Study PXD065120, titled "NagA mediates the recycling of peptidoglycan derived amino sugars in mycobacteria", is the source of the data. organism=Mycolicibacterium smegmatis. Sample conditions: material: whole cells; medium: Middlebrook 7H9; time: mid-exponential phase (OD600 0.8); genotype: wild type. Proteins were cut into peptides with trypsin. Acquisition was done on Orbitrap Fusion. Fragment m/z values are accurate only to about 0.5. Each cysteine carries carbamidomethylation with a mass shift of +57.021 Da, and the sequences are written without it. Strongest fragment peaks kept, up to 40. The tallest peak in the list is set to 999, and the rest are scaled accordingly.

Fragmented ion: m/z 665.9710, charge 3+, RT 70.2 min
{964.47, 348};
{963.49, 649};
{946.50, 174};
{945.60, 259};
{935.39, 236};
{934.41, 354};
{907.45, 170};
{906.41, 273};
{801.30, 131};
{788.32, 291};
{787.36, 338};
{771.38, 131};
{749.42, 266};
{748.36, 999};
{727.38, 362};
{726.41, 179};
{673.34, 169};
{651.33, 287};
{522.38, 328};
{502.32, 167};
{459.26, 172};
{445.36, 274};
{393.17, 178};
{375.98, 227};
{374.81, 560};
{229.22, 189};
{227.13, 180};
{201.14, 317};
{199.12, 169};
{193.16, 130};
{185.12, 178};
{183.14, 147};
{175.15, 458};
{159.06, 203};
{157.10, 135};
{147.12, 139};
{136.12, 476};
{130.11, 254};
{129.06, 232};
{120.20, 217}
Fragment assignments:
y1	175.15
y3	393.17
y4	522.38
y5	651.33
y6	748.36
y6²⁺	374.81
y8	906.41
y9	963.49
b6	787.36
b7	934.41
y1-H2O	157.10
y2-NH3	229.22
a4	459.26
b5 or b12²⁺	673.34
imm(F)	120.20
imm(Y)	136.12
imm(W)	159.06
y6+i	749.42
y8+i	907.45
b7+i	935.39
y9+i	964.47
Interpretation: YADHWNFVGGTPEEFAR (0.99)
Molecular formula: C92H122N24O27
Calculated mass: 1994.8911 Da
Precursor mass error: +0.0 ppm
Intensity explained: 64%
Bonds covered: 9 of 16
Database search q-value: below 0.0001